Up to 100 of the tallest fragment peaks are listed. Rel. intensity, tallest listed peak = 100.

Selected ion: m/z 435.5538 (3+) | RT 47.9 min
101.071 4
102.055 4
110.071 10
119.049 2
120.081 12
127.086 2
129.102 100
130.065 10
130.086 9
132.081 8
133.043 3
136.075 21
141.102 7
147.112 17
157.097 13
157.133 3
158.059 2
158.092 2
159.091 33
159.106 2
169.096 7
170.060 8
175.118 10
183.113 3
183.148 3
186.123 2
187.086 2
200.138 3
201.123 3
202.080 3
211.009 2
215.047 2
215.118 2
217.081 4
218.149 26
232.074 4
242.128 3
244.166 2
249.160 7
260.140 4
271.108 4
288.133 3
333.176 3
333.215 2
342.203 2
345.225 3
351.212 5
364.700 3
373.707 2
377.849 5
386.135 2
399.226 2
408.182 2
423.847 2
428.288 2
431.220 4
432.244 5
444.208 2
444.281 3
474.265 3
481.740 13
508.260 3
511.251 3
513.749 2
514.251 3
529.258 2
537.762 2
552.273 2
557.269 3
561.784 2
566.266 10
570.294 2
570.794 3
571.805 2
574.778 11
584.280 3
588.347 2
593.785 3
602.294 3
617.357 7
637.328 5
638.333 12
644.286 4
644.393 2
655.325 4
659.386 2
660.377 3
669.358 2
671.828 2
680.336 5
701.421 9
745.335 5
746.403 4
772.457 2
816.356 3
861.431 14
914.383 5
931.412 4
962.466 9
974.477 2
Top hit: GVWTDEGKVDAK (very strong)
PTMs: none
Theoretical neutral mass: 1303.6408 Da
Mass error: -1.0 ppm
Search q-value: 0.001
Measured neutral mass: 1303.640 Da
Order taken from the database: G1-V2, G7-K8
Labelled peaks:
147.11: y1+
218.15: y2+
333.18: y3+
432.24: y4+
617.36: y6+
746.40: y7+
373.71: y7++
861.43: y8+
431.22: y8++
962.47: y9+
481.74: y9++
574.78: y10++
157.10: b2+
130.09: y1-NH3+
200.14: y2-H2O+
201.12: y2-NH3+
364.70: y7-H2O++
566.27: y10-NH3++
129.10: a2+
186.12: int. GK
217.08: int. TD
260.14: int. WT-CO
288.13: int. WT
102.06: immonium E
159.09: immonium W

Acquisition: The sample: organism: Loripes orbiculatus with symbionts (Candidatus Thiodiazotropha taylori, Shewanella sp.); material: gill tissue; setting: intertidal seagrass sediment. The proteins were cleaved with trypsin. Fragmentation by HCD; spectra measured on Q Exactive HF.